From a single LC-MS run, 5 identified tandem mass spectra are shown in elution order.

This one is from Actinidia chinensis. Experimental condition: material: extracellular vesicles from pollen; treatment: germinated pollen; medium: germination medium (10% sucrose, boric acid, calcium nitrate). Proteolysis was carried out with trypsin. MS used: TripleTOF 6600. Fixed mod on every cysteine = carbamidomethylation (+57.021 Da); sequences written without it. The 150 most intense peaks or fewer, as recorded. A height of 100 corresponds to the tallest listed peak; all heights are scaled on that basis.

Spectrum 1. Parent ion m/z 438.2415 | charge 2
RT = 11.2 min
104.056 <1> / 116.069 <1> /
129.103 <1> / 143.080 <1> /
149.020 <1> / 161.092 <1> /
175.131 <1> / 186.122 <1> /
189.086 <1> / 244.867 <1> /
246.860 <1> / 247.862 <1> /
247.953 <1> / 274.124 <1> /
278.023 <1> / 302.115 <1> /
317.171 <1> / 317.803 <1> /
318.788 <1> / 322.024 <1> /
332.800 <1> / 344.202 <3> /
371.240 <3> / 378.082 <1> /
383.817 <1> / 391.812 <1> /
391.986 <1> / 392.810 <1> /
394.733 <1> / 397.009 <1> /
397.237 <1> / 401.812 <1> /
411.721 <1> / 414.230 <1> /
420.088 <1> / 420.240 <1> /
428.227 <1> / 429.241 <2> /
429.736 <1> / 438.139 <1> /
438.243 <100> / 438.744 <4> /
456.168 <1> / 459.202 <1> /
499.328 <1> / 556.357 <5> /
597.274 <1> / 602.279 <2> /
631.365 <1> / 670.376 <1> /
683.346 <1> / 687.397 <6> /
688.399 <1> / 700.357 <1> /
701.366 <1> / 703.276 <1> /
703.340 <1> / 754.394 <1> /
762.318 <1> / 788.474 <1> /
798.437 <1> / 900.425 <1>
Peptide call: STMGKPVR (firm, 99%)
Peak annotations: a(2) (161.092) | internal-GK (186.122) | b(2) (189.086) | b(3)-H2O (302.115) | y(6)++ (344.202) | y(3) (371.240) | parent-H2O++ (429.241) | parent++ (438.243) | parent++ isotope (438.744) | y(5) (556.357) | y(6)-NH3 (670.376) | b(7)-H2O (683.346) | y(6) (687.397) | y(6) isotope (688.399) | b(7) (701.366)

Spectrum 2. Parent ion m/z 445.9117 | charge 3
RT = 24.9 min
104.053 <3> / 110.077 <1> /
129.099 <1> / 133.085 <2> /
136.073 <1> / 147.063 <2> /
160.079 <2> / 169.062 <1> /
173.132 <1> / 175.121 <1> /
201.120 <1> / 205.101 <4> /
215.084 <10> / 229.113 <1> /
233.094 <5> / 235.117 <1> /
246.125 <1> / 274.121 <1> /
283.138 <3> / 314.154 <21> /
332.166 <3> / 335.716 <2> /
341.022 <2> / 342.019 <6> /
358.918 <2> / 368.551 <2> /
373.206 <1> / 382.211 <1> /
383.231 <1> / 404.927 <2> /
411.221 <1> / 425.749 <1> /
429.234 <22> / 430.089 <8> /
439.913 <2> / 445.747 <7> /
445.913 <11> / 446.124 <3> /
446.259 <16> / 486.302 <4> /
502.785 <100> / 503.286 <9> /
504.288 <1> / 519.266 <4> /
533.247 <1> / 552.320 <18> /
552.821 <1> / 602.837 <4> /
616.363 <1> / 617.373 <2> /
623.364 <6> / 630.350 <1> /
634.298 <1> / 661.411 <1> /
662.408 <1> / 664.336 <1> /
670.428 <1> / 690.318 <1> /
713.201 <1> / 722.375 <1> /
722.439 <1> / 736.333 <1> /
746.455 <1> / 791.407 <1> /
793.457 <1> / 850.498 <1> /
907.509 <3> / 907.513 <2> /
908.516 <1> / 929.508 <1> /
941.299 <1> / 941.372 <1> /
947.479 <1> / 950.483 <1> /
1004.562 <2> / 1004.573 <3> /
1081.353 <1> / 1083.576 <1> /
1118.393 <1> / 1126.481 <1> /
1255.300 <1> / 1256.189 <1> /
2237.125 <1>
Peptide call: MTVPGGAVHPLTR (firm, 99%)
Peak annotations: immonium M (104.053) | y(1) (175.121) | a(2) (205.101) | b(2)-H2O (215.084) | b(2) (233.094) | internal-HP (235.117) | internal-PGGA (283.138) | b(3)-H2O (314.154) | b(3) (332.166) | y(11)+++ (368.551) | internal-PGGAV (382.211) | y(8)++ (425.749) | parent-H2O+++ (439.913) | parent+++ (445.913) | y(4) (486.302) | y(10)++ (502.785) | y(10)++ isotope (503.286) | internal-PGGAVH (519.266) | y(11)++ (552.320) | y(11)++ isotope (552.821) | y(12)++ (602.837) | y(5) (623.364) | y(6) (722.439) | y(7) (793.457) | y(8) (850.498) | y(9) (907.509) | y(9) isotope (908.516) | b(10) (947.479) | y(10) (1004.562)

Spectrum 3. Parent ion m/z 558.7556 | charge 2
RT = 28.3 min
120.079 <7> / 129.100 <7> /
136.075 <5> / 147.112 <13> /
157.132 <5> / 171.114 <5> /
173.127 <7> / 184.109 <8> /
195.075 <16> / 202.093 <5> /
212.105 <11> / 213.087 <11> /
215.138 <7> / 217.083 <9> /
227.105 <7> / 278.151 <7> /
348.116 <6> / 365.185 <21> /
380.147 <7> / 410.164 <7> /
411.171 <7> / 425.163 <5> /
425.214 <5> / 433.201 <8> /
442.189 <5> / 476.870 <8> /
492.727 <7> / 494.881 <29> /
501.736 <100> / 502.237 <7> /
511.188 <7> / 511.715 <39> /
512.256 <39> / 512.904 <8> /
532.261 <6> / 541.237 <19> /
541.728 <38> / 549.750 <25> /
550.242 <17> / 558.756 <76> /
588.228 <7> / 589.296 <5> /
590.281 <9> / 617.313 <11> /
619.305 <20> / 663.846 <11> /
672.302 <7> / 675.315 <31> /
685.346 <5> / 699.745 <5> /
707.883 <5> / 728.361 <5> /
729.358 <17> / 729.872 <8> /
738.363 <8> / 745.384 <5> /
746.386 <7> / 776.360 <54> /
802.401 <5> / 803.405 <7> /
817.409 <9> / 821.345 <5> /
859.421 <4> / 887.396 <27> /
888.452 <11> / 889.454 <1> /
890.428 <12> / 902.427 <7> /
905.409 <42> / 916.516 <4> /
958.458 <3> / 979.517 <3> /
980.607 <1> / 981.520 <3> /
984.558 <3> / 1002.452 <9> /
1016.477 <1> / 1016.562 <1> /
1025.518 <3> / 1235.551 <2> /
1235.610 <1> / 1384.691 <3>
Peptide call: NPETYFSMK (firm, 99%)
Peak annotations: immonium F (120.079) | y(1)-H2O (129.100) | immonium Y (136.075) | y(1) (147.112) | a(2) (184.109) | b(2)-NH3 (195.075) | b(2) (212.105) | y(2) (278.151) | y(3) (365.185) | b(4)-NH3 (425.163) | b(4) (442.189) | y(8)-H2O++ (492.727) | y(8)++ (501.736) | y(8)++ isotope (502.237) | y(4) (512.256) | parent-H2O++ (549.750) | parent-NH3++ (550.242) | parent++ (558.756) | b(5)-NH3 (588.228) | y(5) (675.315) | y(6) (776.360) | b(7)-H2O (821.345) | y(7)-H2O (887.396) | y(7) (905.409) | y(8) (1002.452)

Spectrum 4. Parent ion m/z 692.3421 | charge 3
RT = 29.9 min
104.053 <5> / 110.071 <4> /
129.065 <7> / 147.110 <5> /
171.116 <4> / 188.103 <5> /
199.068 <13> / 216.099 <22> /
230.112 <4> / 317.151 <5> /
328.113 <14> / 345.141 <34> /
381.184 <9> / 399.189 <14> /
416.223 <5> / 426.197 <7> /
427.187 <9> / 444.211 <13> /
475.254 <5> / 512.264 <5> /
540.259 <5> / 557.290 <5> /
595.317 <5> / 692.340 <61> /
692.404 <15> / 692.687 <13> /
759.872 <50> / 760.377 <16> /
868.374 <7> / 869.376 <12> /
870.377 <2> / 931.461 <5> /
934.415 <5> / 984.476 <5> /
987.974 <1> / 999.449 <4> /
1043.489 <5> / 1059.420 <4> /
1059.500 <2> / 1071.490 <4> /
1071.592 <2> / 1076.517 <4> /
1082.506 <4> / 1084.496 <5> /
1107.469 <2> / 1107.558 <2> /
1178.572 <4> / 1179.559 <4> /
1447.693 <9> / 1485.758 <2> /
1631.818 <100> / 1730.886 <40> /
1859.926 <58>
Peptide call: TNEVLAEEISERDEEALK (good, 90%)
Peak annotations: a(2) (188.103) | b(2) (216.099) | b(3)-NH3 (328.113) | b(3) (345.141) | b(4)-H2O (426.197) | b(4)-NH3 (427.187) | b(4) (444.211) | b(5) (557.290) | parent+++ (692.340) | y(13)++ (759.872) | y(13)++ isotope (760.377) | y(9)-NH3 (1059.500) | y(9) (1076.517) | y(12) (1447.693) | y(14) (1631.818) | y(15) (1730.886) | y(16) (1859.926)

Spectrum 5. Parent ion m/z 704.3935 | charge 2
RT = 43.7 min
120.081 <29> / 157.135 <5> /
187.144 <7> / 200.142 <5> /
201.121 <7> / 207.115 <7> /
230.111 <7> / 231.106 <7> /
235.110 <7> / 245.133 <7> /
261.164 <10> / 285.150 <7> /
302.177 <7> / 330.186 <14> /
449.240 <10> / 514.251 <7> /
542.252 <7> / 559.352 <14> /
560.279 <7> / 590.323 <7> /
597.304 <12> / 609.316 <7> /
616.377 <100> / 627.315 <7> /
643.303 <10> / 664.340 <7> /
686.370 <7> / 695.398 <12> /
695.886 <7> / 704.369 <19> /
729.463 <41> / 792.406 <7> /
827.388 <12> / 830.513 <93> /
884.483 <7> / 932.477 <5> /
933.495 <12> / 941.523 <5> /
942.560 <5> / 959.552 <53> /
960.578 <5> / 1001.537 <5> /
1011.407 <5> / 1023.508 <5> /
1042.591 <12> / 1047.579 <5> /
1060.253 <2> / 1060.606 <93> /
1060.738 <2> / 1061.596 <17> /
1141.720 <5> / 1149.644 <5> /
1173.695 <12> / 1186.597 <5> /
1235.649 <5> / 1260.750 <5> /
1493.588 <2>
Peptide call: FSITETLGSILAR (firm, 99%)
Peak annotations: immonium F (120.081) | a(2) (207.115) | b(2) (235.110) | b(3)-H2O (330.186) | b(4) (449.240) | y(5) (559.352) | b(5)-H2O (560.279) | y(6) (616.377) | parent-H2O++ (695.398) | parent-NH3++ (695.886) | y(7) (729.463) | b(7) (792.406) | y(8) (830.513) | y(9) (959.552) | y(10)-H2O (1042.591) | y(10) (1060.606) | y(11) (1173.695)